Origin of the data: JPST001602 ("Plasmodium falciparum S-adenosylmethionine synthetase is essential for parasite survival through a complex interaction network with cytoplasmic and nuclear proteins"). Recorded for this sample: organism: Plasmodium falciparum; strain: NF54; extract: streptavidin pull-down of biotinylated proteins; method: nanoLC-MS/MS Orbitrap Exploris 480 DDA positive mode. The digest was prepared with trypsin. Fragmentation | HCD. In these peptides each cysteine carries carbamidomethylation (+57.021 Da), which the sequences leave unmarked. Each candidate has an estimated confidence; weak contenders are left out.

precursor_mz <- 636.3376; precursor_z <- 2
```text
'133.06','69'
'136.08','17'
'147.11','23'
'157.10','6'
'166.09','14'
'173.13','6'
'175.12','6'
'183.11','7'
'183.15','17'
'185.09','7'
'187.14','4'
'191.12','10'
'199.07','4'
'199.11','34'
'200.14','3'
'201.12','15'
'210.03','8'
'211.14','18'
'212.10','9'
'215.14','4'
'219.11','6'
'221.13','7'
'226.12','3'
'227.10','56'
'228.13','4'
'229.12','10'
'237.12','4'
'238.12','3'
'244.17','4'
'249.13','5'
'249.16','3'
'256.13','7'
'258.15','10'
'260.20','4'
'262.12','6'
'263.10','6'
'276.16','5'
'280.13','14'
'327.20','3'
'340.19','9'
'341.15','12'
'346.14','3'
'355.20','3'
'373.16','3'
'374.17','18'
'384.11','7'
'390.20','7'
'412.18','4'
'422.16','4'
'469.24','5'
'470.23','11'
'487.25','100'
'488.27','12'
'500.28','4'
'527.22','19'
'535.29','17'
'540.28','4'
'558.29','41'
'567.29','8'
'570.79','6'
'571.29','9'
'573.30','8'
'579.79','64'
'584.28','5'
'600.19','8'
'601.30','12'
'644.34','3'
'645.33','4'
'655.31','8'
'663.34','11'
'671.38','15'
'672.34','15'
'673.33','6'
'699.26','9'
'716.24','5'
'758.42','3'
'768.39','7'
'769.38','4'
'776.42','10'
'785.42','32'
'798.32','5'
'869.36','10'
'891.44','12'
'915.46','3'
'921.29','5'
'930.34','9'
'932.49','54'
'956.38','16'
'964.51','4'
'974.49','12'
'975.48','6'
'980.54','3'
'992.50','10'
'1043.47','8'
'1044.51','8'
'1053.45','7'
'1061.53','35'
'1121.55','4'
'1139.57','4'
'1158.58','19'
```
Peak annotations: 147.11 is y1 +K | 276.16 is y2 +E | 390.20 is y3 +N | 558.29 is y5 +AP | 671.38 is y6 +L | 932.49 is y8 +FN | 1061.53 is y9 +E | 1158.58 is y10 +P | 579.79 is y10++ | 211.14 is b2 +IP | 340.19 is b3 +E | 487.25 is b4 +F | 601.30 is b5 +N | 785.42 is b7 +LA | 258.15 is y2-H2O | 470.23 is y4-NH3 | 540.28 is y5-H2O | 915.46 is y8-NH3 | 1044.51 is y9-NH3 | 570.79 is y10-H2O++ | 571.29 is y10-NH3++ | 469.24 is b4-H2O | 584.28 is b5-NH3 | 768.39 is b7-NH3 | 183.15 is a2 | 573.30 is a5 | 199.11 is internal-PE-CO | 200.14 is internal-NL-CO | 212.10 is internal-PN | 227.10 is internal-PE | 228.13 is internal-NL | 262.12 is internal-FN | 341.15 is internal-PNE | 374.17 is internal-PEF | 412.18 is internal-APNE | 672.34 is internal-PEFNLA
Candidate: IPEFNLAPNEK - 99%
PTMs: none | Elemental formula: C58H90N14O18 | Monoisotopic mass: 1270.6558 Da | Matched intensity: 57% | Bond coverage: 10 of 10 | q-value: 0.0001 | Observed mass: 1270.661 Da
Further peaks fit a co-eluting peptide: KLEEYLDTFN, 2+, precursor 636.31. Ions: 133.06 is y1 | 280.13 is y2 | 500.28 is b4 | 663.34 is b5 | 776.42 is b6 | 891.44 is b7 | 992.50 is b8 | 1139.57 is b9